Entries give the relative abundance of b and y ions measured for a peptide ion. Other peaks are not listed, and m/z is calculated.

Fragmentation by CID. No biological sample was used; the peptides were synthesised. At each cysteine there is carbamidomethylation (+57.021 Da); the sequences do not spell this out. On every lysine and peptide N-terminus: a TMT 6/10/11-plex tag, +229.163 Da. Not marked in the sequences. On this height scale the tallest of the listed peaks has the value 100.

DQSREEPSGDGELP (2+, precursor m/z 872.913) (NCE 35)
345.197;7 <b1>|473.256;2 <b2>|579.783;2 <b8^2>|608.294;2 <b9^2>|665.807;100 <b10^2>|674.299;1 <y7>|694.318;6 <b11^2>|716.389;2 <b4>
758.839;87 <b12^2>|771.352;4 <y8>|815.381;93 <b13^2>|845.431;6 <b5>|974.474;12 <b6>|1272.570;1 <y12>|1330.607;1 <b10>|1400.629;3 <y13>
1516.671;3 <b12>|1629.755;1 <b13>

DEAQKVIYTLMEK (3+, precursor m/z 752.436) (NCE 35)
345.197;11 <b1>|376.276;19 <y1>|474.240;6 <b2>|505.318;19 <y2>|515.800;32 <b5^2>|545.277;2 <b3>|565.335;77 <b6^2>|621.877;84 <b7^2>
636.359;30 <y3>|673.335;9 <b4>|703.408;43 <b8^2>|753.932;3 <b9^2>|791.986;8 <y9^2>|810.474;30 <b10^2>|850.491;28 <y5>|856.015;8 <y10^2>
875.994;12 <b11^2>|891.534;15 <y11^2>|940.516;26 <b12^2>|956.055;26 <y12^2>|1013.554;45 <y6>|1030.593;100 <b5>|1126.638;15 <y7>|1129.662;6 <b6>
1225.706;6 <y8>|1242.746;3 <b7>

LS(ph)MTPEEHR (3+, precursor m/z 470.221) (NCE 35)
156.593;2 <y2^2>|175.119;3 <y1>|312.178;5 <y2>|334.162;100 <y5^2>|343.254;2 <b1>|384.685;4 <y6^2>|441.220;9 <y3>|450.206;4 <y7^2>
510.253;1 <b2>|570.263;5 <y4>|617.772;2 <b8^2>|641.293;4 <b3>|667.316;31 <y5>|742.341;7 <b4>

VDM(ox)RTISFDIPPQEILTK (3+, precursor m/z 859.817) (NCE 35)
376.276;12 <y1>|444.266;24 <b2>|477.323;15 <y2>|529.326;3 <y7^2>|577.853;73 <y8^2>|590.407;21 <y3>|591.301;6 <b3>|655.834;100 <b9^2>
703.492;18 <y4>|712.376;33 <b10^2>|760.903;18 <b11^2>|809.429;6 <b12^2>|832.534;30 <y5>|937.980;18 <b14^2>|960.593;3 <y6>|961.534;3 <b6>
994.522;12 <b15^2>|1051.064;3 <b16^2>|1057.646;27 <y7>|1067.593;27 <y16^2>|1101.588;6 <b17^2>|1154.698;42 <y8>|1267.782;33 <y9>|1310.661;9 <b9>
1423.745;24 <b10>

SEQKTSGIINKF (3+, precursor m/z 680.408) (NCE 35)
317.202;9 <b1>|375.739;2 <y4^2>|446.245;27 <b2>|460.792;5 <y6^2>|466.284;20 <b4^2>|504.308;5 <y7^2>|516.808;18 <b5^2>|523.344;29 <y2>
560.324;26 <b6^2>|574.303;30 <b3>|588.835;100 <b7^2>|637.387;74 <y3>|645.377;95 <b8^2>|701.919;38 <b9^2>|733.461;11 <y9^2>|750.471;55 <y4>
758.940;17 <b10^2>|797.490;49 <y10^2>|862.011;14 <y11^2>|863.555;15 <y5>|920.577;29 <y6>|931.561;9 <b4>|937.569;2 <b11^2>|1007.609;17 <y7>
1032.609;3 <b5>|1108.656;12 <y8>|1119.641;3 <b6>|1289.747;6 <b8>|1402.831;6 <b9>

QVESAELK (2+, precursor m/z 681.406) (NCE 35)
345.223;7 <y4^2>|358.229;9 <b1>|376.276;100 <y1>|388.739;5 <y5^2>|457.297;5 <b2>|489.360;31 <y2>|502.795;3 <y7^2>|586.340;51 <b3>
618.402;8 <y3>|689.440;4 <y4>|744.409;4 <b5>|776.472;68 <y5>|873.452;44 <b6>|986.536;67 <b7>|1004.583;24 <y7>

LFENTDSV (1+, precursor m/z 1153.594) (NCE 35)
343.254;3 <b1>|490.323;8 <b2>|619.365;18 <b3>|733.408;14 <b4>|811.347;2 <y7>|834.456;13 <b5>|949.483;100 <b6>|1036.515;26 <b7>

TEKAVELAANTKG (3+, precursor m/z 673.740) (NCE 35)
331.218;2 <b1>|409.263;6 <b3^2>|433.297;10 <y2>|444.781;22 <b4^2>|460.260;4 <b2>|494.316;27 <b5^2>|516.798;2 <y8^2>|534.345;14 <y3>
558.837;69 <b6^2>|601.851;9 <y10^2>|615.379;59 <b7^2>|648.388;51 <y4>|650.897;100 <b8^2>|686.416;36 <b9^2>|719.425;34 <y5>|743.438;28 <b10^2>
780.480;11 <y11^2>|790.462;29 <y6>|793.961;5 <b11^2>|845.001;6 <y12^2>|888.555;2 <b4>|903.546;17 <y7>|987.624;2 <b5>|1032.589;13 <y8>
1116.667;4 <b6>|1131.657;3 <y9>|1202.694;1 <y10>|1229.751;1 <b7>|1300.788;1 <b8>|1371.825;1 <b9>